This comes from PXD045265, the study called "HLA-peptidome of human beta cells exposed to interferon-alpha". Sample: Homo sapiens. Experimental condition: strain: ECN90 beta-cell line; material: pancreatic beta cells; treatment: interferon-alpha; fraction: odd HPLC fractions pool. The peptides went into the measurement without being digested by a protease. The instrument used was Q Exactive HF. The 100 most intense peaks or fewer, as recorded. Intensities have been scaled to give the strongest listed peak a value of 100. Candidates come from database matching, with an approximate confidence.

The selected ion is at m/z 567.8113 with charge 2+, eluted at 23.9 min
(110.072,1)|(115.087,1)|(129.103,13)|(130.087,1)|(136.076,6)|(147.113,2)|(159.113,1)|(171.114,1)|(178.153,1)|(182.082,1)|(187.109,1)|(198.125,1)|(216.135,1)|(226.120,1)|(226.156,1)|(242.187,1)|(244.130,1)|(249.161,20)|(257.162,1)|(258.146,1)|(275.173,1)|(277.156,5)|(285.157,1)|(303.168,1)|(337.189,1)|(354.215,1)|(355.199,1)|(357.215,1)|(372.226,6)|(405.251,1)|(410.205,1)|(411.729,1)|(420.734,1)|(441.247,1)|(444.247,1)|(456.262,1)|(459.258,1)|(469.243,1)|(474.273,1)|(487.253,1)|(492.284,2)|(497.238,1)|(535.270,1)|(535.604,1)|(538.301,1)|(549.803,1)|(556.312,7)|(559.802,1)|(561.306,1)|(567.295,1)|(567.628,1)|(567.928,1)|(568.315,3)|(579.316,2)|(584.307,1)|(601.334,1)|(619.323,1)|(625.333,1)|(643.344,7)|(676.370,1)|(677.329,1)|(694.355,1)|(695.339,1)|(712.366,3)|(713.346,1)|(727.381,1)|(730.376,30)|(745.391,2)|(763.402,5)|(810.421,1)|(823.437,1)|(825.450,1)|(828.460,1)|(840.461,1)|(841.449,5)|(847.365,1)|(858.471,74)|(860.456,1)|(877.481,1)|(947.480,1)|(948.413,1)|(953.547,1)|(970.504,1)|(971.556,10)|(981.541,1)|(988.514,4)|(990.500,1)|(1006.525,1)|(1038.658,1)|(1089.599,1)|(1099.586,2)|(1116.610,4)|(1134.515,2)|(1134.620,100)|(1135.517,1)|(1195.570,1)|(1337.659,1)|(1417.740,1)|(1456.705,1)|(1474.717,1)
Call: YIKSSPSPQK
Confidence: high
Lower-ranked matches: n/a
Chemical formula: C51H83N13O16; Error: -0.0 ppm; Bond coverage: 9 of 9; Stretches of unproven order: none
What each peak is:
| m/z | ion |
|---|---|
| 129.10 | y1-H2O |
| 130.09 | y1-NH3 |
| 136.08 | immonium Y |
| 147.11 | y1 |
| 198.13 | int PQ-CO |
| 216.14 | int KS |
| 226.12 | int PQ |
| 242.19 | int IK |
| 249.16 | a2 |
| 257.16 | y2-H2O |
| 258.15 | y2-NH3 |
| 275.17 | y2 |
| 277.16 | b2 |
| 285.16 | int KSS-H2O |
| 303.17 | int KSS |
| 354.22 | y3-H2O |
| 355.20 | y3-NH3 |
| 372.23 | y3 |
| 405.25 | b3 |
| 410.21 | int PSPQ |
| 420.73 | y8-H2O++ |
| 441.25 | y4-H2O |
| 459.26 | y4 |
| 474.27 | b4-H2O |
| 492.28 | b4 |
| 538.30 | y5-H2O |
| 556.31 | y5 |
| 561.31 | b5-H2O |
| 579.32 | b5 |
| 625.33 | y6-H2O |
| 643.34 | y6 |
| 676.37 | b6 |
| 712.37 | y7-H2O |
| 713.35 | y7-NH3 |
| 730.38 | y7 |
| 745.39 | b7-H2O |
| 763.40 | b7 |
| 840.46 | y8-H2O |
| 841.45 | y8-NH3 |
| 858.47 | y8 |
| 860.46 | b8 |
| 953.55 | y9-H2O |
| 970.50 | b9-H2O |
| 971.56 | y9 |
| 988.51 | b9 |
| 1134.62 | precursor |